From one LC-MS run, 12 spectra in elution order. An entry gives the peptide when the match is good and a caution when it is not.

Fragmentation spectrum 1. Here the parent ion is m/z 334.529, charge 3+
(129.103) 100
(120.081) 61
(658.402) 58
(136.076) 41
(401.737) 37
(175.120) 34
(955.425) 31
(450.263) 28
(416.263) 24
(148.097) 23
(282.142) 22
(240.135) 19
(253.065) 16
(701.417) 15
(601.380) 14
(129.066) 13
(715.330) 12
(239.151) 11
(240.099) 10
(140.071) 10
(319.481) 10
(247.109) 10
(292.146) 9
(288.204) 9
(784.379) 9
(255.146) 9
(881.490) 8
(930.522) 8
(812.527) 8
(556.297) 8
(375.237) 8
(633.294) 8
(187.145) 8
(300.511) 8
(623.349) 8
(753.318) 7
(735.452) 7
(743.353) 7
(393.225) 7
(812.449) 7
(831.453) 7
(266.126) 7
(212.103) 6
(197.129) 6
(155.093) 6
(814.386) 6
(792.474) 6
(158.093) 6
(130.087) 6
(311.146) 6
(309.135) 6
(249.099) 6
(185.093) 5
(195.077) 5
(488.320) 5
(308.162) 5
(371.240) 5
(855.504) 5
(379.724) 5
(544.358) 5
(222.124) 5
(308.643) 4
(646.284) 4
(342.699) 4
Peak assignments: 158.093 is y1-NH3 | 175.120 is y1 | 288.204 is y2 | 416.263 is y3 | 544.358 is y4 | 601.380 is y5 | 658.402 is y6 | 855.504 is y8-NH3
ID: ETIGGKQLR, fairly high, 90%
Molecular formula: C42H76N14O14 | Bonds covered: 6 of 8 | Neutral mass: 1000.565 Da

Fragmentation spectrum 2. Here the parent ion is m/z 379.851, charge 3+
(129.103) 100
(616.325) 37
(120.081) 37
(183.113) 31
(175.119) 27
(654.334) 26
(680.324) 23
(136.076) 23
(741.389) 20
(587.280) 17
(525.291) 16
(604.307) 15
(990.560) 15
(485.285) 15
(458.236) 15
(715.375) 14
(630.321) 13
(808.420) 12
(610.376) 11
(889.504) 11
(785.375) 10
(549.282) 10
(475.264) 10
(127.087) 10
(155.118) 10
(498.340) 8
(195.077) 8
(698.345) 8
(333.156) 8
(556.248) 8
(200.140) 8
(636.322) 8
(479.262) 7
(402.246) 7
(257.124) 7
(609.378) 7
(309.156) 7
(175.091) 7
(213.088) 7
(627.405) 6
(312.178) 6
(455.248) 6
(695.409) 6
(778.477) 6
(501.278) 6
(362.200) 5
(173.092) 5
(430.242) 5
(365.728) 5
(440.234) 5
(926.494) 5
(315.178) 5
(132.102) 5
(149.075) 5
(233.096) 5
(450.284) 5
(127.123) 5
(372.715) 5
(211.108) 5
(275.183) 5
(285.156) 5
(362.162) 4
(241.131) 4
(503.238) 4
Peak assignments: 132.102 is y1 | 402.246 is y3 | 440.234 is y7++ | 485.285 is y4-CH4SO | 549.282 is y4 | 616.325 is y5-CH4SO | 680.324 is y5 | 808.420 is y6
ID: EEAKMM(+15.99)NRL, fairly high, 85%
Molecular formula: C45H80N14O16S2 | Bonds covered: 6 of 8 | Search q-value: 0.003 | Neutral mass: 1136.531 Da

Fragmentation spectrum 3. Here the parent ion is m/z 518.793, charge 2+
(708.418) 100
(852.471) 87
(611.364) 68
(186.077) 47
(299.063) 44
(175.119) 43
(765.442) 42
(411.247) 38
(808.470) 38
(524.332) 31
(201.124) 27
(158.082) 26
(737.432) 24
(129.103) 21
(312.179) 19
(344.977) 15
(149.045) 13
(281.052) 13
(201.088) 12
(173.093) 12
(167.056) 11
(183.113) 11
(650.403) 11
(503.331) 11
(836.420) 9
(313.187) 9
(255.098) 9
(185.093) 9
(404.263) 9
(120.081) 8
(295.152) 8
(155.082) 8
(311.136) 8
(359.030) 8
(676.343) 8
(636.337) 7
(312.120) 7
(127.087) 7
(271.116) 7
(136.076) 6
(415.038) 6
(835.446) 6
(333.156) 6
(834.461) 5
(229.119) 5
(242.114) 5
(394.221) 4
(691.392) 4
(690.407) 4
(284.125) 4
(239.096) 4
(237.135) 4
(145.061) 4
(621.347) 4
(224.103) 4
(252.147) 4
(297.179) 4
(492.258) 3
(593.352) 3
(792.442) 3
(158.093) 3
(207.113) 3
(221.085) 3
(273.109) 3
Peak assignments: 120.081 is imm. F | 158.093 is y1-NH3 | 175.119 is y1 | 201.124 is a2 | 229.119 is b2 | 404.263 is y3 | 503.331 is y4 | 650.403 is y5 | 737.432 is y6 | 808.470 is y7
ID: EVASFVTKR, fairly high, 95%
Molecular formula: C46H77N13O14 | Bonds covered: 6 of 8 | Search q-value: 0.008 | Neutral mass: 1035.571 Da

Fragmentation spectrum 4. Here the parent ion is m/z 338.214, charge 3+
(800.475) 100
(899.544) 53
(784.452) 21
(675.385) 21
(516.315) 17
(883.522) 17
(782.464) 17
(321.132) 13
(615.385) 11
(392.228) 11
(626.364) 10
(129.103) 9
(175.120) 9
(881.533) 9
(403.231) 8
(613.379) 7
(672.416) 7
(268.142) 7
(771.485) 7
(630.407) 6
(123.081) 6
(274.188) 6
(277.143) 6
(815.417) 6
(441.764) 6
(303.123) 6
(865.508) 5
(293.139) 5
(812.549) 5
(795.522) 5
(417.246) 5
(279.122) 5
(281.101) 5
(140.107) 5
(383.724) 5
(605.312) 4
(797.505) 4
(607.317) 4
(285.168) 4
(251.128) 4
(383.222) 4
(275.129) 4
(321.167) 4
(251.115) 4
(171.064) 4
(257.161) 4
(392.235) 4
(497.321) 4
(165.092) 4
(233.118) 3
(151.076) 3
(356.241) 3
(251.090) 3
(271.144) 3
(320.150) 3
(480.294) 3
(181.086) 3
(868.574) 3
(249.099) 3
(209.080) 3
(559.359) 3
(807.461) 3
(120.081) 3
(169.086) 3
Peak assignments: 257.161 is y2-NH3 | 274.188 is y2 | 403.231 is y3 | 441.764 is y7-NH3++ | 480.294 is b4-NH3 | 497.321 is b4 | 516.315 is y4 | 615.385 is y5 | 771.485 is y6 | 881.533 is y7-H2O | 899.544 is y7
ID: IQRVLERV, fairly high, 90%
Molecular formula: C44H81N15O12 | Bonds covered: 6 of 7 | Neutral mass: 1011.620 Da

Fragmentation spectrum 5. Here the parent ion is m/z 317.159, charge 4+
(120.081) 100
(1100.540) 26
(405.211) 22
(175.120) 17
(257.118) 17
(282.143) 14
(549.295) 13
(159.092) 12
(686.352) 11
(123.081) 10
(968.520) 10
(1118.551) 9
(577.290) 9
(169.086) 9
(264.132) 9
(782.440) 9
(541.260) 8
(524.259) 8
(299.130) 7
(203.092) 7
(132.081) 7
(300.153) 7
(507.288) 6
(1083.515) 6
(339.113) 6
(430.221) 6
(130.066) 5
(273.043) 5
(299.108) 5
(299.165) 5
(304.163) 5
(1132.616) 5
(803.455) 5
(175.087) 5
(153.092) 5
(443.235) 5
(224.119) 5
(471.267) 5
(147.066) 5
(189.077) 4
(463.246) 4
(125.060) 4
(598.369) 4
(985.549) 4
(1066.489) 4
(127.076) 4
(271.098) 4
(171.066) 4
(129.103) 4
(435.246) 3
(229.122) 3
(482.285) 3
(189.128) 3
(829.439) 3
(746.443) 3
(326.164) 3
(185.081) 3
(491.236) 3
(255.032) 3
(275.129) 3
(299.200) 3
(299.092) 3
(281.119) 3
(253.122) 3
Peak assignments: 120.081 is imm. F | 159.092 is imm. W | 175.120 is y1 | 304.163 is y2 | 405.211 is y3 | 430.221 is WRS internal | 524.259 is y4-H2O | 549.295 is a4 | 577.290 is b4 | 1100.540 is y8-H2O | 1118.551 is y8
ID: FWRSFHTER, fairly high, 95%
Molecular formula: C59H80N18O14 | Bonds covered: 5 of 8 | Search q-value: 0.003 | Neutral mass: 1264.607 Da

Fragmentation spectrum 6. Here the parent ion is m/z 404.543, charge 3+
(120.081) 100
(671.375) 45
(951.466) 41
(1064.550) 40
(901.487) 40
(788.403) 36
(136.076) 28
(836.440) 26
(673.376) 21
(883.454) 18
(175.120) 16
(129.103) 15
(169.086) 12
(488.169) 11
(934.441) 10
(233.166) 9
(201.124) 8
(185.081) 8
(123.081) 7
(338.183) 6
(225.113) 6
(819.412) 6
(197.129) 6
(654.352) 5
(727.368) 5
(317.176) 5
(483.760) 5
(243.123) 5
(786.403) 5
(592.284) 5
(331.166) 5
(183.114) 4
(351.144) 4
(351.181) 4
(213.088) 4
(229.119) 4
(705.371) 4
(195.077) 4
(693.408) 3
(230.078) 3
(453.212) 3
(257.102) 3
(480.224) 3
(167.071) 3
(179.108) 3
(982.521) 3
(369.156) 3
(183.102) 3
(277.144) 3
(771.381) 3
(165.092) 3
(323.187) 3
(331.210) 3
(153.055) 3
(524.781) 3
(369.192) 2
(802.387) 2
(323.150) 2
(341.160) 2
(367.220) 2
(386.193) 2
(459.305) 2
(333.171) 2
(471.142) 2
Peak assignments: no ion series assigned
ID: no confident match
Neutral mass: 1210.607 Da

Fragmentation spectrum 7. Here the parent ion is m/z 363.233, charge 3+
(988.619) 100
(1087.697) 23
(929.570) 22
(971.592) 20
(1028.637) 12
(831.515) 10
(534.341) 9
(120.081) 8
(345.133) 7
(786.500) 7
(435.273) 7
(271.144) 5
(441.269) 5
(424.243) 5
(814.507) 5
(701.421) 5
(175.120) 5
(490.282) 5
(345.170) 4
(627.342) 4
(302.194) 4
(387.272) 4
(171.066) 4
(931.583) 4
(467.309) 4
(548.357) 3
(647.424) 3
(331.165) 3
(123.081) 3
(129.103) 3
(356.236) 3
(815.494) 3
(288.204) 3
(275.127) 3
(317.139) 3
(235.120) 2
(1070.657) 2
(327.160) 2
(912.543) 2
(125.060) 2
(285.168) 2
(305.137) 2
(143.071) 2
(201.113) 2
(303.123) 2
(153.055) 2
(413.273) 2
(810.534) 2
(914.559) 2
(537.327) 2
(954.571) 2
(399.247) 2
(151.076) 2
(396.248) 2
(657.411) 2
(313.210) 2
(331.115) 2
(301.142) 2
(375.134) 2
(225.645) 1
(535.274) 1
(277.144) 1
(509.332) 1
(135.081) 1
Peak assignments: 120.081 is imm. F | 285.168 is b2 | 387.272 is y3 | 399.247 is b6-NH3++ | 413.273 is a3 | 424.243 is b3-NH3 | 441.269 is b3 | 534.341 is y4 | 537.327 is b4-NH3 | 647.424 is y5 | 701.421 is b5 | 786.500 is y6-NH3 | 814.507 is b6 | 914.559 is y7-NH3 | 931.583 is y7
ID: RQRIFLRV, high, 98%
Molecular formula: C49H86N18O10 | Bonds covered: 6 of 7 | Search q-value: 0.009 | Neutral mass: 1086.677 Da

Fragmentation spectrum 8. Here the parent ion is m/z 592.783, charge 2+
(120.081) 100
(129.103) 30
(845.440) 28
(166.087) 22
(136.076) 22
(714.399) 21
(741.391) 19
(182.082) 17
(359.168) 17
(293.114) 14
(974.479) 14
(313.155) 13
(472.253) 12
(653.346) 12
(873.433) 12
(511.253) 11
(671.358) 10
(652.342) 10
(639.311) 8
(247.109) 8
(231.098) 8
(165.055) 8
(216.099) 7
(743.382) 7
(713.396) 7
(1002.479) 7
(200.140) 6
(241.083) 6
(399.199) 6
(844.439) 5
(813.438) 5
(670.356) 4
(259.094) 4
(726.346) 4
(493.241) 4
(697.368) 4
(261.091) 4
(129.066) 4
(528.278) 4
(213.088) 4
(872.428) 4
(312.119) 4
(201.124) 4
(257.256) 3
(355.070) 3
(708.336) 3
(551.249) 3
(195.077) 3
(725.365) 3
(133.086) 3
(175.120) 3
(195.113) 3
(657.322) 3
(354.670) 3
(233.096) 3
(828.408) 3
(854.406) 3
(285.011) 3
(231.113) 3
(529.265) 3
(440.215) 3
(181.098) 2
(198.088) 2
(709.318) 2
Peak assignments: 120.081 is imm. F | 166.087 is y1 | 231.098 is a2 | 241.083 is b2-H2O | 259.094 is b2 | 312.119 is b3-H2O | 313.155 is y2 | 440.215 is b4-H2O | 511.253 is b5-H2O | 529.265 is b5 | 639.311 is b6-H2O | 657.322 is b6 | 726.346 is b7-H2O | 854.406 is b8-H2O
ID: EEAKAQSQFF, fairly high, 95%
Molecular formula: C53H77N13O18 | Bonds covered: 5 of 9 | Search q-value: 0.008 | Neutral mass: 1183.551 Da

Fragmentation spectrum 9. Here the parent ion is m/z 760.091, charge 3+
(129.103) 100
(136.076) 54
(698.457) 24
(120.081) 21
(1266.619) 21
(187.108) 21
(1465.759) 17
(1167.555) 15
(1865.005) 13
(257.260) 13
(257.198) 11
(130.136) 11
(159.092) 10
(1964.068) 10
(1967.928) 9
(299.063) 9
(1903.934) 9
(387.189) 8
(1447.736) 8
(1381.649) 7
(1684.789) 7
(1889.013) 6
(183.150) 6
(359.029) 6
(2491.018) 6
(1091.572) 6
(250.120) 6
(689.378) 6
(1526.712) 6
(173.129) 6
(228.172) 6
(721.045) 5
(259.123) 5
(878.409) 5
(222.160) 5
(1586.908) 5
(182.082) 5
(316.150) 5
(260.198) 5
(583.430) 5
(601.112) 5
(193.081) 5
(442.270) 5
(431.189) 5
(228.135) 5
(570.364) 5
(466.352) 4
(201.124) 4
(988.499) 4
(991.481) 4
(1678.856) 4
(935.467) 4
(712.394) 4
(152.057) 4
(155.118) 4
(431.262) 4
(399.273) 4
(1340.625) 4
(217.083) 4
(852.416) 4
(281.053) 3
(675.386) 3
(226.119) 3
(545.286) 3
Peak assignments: 120.081 is imm. F | 129.103 is b2++ | 136.076 is imm. Y | 159.092 is imm. W | 187.108 is y2 | 228.172 is KV internal | 257.198 is b2 | 442.270 is KVVD internal | 466.352 is b4-H2O | 583.430 is b5 | 698.457 is b6 | 1465.759 is y12-H2O | 1586.908 is b13 | 1865.005 is b15 | 1964.068 is b16
ID: KKKVVDPFSKKDWYDVKAP, fairly high, 90%
Molecular formula: C108H168N26O28 | Bonds covered: 7 of 18 | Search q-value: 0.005 | Neutral mass: 2277.251 Da

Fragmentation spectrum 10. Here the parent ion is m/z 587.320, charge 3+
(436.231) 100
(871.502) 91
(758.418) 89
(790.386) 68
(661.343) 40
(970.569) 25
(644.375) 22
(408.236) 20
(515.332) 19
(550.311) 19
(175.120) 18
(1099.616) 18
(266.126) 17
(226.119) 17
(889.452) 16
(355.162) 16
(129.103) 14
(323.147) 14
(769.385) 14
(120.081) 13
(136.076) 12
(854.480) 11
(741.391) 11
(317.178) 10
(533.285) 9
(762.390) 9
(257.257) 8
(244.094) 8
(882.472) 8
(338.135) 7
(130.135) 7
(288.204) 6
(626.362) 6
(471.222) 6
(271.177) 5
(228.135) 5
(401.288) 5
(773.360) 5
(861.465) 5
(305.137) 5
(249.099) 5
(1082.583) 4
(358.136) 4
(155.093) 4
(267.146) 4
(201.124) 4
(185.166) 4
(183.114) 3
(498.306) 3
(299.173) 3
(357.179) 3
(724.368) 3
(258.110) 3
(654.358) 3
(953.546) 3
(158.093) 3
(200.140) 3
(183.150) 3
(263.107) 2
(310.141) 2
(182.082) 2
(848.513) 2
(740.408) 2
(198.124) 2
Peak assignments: 158.093 is y1-NH3 | 175.120 is y1 | 198.124 is PQ-CO internal | 200.140 is LN-CO internal | 226.119 is PQ internal | 228.135 is LN internal | 244.094 is NE internal | 249.099 is b2-NH3 | 258.110 is QE internal | 266.126 is b2 | 267.146 is b5++ | 271.177 is y2-NH3 | 288.204 is y2 | 299.173 is QGL internal | 305.137 is b3-H2O | 323.147 is b3 | 355.162 is PQE internal | 357.179 is QEV internal | 358.136 is NEN internal | 401.288 is y3 | 408.236 is a4 | 436.231 is b4 | 471.222 is LNEN internal | 498.306 is y4-NH3 | 515.332 is y4 | 533.285 is b5 | 550.311 is y9++ | 626.362 is y5-H2O | 644.375 is y5 | 654.358 is y11-NH3++ | 661.343 is b6 | 740.408 is y6-H2O | 741.391 is y6-NH3 | 758.418 is y6 | 762.390 is a7 | 773.360 is b7-NH3 | 790.386 is b7 | 854.480 is y7-NH3 | 861.465 is a8 | 871.502 is y7 | 889.452 is b8 | 953.546 is y8-NH3 | 970.569 is y8 | 1082.583 is y9-NH3 | 1099.616 is y9
ID: HQGLPQEVLNENLLR, high, 99%
Molecular formula: C76H126N24O24 | Bonds covered: 13 of 14 | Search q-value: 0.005 | Neutral mass: 1758.938 Da

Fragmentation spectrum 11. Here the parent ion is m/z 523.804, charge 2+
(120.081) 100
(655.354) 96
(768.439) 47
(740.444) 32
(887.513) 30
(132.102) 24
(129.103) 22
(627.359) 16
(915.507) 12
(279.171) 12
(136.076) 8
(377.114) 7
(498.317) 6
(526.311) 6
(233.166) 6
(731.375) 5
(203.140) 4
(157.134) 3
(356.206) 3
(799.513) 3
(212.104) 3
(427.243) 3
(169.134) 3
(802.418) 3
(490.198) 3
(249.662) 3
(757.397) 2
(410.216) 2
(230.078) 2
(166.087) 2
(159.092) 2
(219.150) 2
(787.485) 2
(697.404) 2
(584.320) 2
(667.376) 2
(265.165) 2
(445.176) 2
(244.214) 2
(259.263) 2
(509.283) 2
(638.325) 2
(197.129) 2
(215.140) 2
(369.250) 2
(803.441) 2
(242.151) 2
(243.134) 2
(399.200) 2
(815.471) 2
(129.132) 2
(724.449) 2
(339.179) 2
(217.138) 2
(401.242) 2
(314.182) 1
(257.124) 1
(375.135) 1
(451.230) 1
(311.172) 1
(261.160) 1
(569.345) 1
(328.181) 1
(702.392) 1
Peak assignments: 120.081 is imm. F | 132.102 is y1 | 215.140 is EL-CO internal | 243.134 is EL internal | 261.160 is y2-H2O | 279.171 is y2 | 328.181 is b6++ | 339.179 is b3-NH3 | 356.206 is b3 | 410.216 is b4-NH3 | 427.243 is b4 | 498.317 is a5 | 509.283 is b5-NH3 | 526.311 is b5 | 627.359 is a6 | 638.325 is b6-NH3 | 655.354 is b6 | 740.444 is a7 | 768.439 is b7 | 887.513 is a8 | 915.507 is b8
ID: AQRAVELFI, fairly high, 95%
Molecular formula: C48H79N13O13 | Bonds covered: 6 of 8 | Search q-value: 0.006 | Neutral mass: 1045.593 Da

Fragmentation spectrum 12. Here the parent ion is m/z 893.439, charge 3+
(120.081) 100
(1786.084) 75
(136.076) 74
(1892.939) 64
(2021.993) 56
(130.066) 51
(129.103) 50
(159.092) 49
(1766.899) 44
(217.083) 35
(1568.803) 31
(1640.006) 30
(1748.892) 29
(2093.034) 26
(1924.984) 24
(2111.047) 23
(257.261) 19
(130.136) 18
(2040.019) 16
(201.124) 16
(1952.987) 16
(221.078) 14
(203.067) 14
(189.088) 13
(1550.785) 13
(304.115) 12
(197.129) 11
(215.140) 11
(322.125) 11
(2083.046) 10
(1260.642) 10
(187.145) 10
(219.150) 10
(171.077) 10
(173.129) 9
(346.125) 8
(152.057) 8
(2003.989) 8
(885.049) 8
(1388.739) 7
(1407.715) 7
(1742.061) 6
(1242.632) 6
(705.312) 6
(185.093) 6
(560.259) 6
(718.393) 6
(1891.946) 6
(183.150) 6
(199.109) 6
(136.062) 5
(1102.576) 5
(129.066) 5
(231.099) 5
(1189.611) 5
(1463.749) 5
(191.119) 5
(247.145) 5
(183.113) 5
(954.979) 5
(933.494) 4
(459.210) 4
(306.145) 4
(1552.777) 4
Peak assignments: 120.081 is imm. F | 136.076 is imm. Y | 159.092 is imm. W | 171.077 is TS-H2O internal | 173.129 is VT-CO internal | 183.113 is VT-H2O internal | 185.093 is SP internal | 187.145 is a2 | 189.088 is TS internal | 197.129 is b2-H2O | 199.109 is PT internal | 201.124 is VT internal | 203.067 is y2-H2O | 215.140 is b2 | 217.083 is DT internal | 219.150 is FV-CO internal | 221.078 is y2 | 231.099 is TE internal | 247.145 is FV internal | 304.115 is y3-H2O | 306.145 is SAF internal | 322.125 is y3 | 346.125 is TED internal | 459.210 is b4 | 560.259 is b5 | 705.312 is b6-H2O | 718.393 is PRIYTS internal | 1463.749 is b12-H2O | 1550.785 is b13-H2O | 1568.803 is b13 | 1748.892 is b15-H2O | 1766.899 is b15 | 1924.984 is a16 | 1952.987 is b16 | 2021.993 is b17-H2O | 2040.019 is b17 | 2083.046 is a18 | 2093.034 is b18-H2O | 2111.047 is b18
ID: LTEDTYKPRIYTSPTWSAFVTDS, fairly high, 90%
Molecular formula: C122H180N28O40 | Bonds covered: 10 of 22 | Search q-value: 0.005 | Neutral mass: 2677.295 Da

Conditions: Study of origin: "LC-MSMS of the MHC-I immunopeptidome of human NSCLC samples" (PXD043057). Biological source: Homo sapiens. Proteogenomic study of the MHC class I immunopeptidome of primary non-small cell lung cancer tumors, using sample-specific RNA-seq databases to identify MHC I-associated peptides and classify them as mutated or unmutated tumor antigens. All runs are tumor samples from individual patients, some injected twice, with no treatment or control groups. Recorded for this sample: material: lung tumor tissue; clinical group: non-small cell lung carcinoma; extract: MHC class I immunoprecipitation (W6/32), eluted peptides. Peptides analyzed as is, no protease digest. Spectra were acquired on orbitrap.